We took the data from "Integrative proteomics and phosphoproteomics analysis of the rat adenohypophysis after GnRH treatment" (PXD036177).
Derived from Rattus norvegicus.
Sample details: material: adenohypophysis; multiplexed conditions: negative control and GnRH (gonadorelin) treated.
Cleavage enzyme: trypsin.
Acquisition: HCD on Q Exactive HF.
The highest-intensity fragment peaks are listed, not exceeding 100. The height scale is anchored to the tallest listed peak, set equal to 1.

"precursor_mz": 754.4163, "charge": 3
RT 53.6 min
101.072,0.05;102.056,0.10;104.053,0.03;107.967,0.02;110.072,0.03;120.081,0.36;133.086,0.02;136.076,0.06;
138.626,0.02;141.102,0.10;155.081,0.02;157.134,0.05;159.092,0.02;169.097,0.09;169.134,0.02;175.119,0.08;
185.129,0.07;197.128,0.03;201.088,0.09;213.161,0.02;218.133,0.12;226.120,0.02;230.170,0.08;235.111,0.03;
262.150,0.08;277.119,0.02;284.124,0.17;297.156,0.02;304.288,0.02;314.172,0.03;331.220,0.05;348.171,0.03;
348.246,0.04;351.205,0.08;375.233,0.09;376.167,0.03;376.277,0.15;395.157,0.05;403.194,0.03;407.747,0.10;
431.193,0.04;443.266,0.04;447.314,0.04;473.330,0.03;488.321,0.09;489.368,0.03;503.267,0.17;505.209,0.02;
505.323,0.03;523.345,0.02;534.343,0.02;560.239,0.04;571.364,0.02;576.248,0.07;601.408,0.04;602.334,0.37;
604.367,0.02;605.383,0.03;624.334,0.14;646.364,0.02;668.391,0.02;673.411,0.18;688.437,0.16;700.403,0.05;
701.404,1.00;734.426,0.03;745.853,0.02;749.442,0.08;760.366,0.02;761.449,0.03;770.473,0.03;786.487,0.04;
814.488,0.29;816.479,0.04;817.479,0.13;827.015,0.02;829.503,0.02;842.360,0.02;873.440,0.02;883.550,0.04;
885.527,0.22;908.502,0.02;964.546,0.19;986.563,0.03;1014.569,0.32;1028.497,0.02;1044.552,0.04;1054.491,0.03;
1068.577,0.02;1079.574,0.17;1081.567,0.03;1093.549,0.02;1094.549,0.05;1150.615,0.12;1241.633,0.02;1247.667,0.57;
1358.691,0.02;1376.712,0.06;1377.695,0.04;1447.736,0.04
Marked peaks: {"175.119": "y1 +R", "262.150": "y2 +S", "375.233": "y3 +L", "488.321": "y4 +L", "601.408": "y5 +L", "688.437": "y6 +S", "817.479": "y7 +E", "964.546": "y8 +F", "1079.574": "y9 +D", "1150.615": "y10 +A", "1247.667": "y11 +P", "624.334": "y11++", "1376.712": "y12 +E", "1447.736": "y13 +A", "331.220": "b1 +[+229.1629]-T", "503.267": "b3 +GD", "602.334": "b4 +V", "701.404": "b5 +V", "814.488": "b6 +L", "885.527": "b7 +A", "1014.569": "b8 +E", "1358.691": "y12-H2O", "673.411": "a5", "141.102": "int(PA-CO)", "157.134": "int(LA-CO)", "169.097": "int(PA)", "185.129": "int(LA)", "201.088": "int(AE)", "213.161": "int(VL)", "277.119": "int(FE)", "284.124": "int(PAD)", "314.172": "int(DVV)", "431.193": "int(PADF)", "560.239": "int(PADFE)", "102.056": "immonium E", "120.081": "immonium F", "230.170": "tag ion"}
Best candidate: [+229.1629]-TGDVVLAEPADFESLLLSR
Certainty: 99%
Calculated mass: 2260.2154 Da; Mass error: +5.2 ppm; Backbone bonds with an ion: 17 of 18; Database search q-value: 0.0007; Source protein: Probable ATP-dependent RNA helicase DDX20 (Ddx20, F1MAM8); Position in protein: 53-71; Species: Rattus norvegicus; Stretches of unproven order: G2-D3